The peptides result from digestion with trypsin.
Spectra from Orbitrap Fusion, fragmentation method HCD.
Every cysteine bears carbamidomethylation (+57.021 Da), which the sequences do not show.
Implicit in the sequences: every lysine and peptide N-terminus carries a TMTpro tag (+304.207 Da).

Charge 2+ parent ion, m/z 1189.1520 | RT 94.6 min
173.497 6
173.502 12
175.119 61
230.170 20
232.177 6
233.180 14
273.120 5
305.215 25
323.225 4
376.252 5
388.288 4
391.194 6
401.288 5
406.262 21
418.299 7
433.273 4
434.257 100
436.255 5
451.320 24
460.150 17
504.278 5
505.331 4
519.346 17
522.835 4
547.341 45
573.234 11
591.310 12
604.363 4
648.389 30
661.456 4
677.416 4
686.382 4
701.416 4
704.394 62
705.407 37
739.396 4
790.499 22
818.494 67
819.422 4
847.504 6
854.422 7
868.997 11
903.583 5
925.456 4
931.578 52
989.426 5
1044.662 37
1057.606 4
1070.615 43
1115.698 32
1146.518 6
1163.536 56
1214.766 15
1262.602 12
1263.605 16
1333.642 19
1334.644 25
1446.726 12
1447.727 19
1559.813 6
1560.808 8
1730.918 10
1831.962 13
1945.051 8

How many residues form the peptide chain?
The peptide is 19 residues long.

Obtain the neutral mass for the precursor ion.
Result 2376.289 Da; calc: (m/z − 1.00728) × 2.

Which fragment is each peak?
{"y1": 175.119, "y2-NH3": 273.120, "cleaved tag": 305.215, "y3": 391.194, "a1": 406.262, "b1": 434.257, "internal PSCD": 460.150, "y4": 504.278, "a2": 519.346, "b2": 547.341, "internal PSCDI": 573.234, "y5": 591.310, "b3": 648.389, "a4": 677.416, "y6-H2O": 686.382, "y6": 704.394, "b4": 705.407, "a5": 790.499, "b5": 818.494, "y7": 819.422, "a6": 903.583, "b6": 931.578, "b7": 1044.662, "b8": 1115.698, "y10-NH3": 1146.518, "y10": 1163.536, "b9": 1214.766, "y11": 1262.602, "y11 isotope": 1263.605, "y12": 1333.642, "y12 isotope": 1334.644, "y13": 1446.726, "y13 isotope": 1447.727, "y14": 1559.813, "y14 isotope": 1560.808}

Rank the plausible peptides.
1. EITGLLLAVPSCDISLTDR [very high, 99%]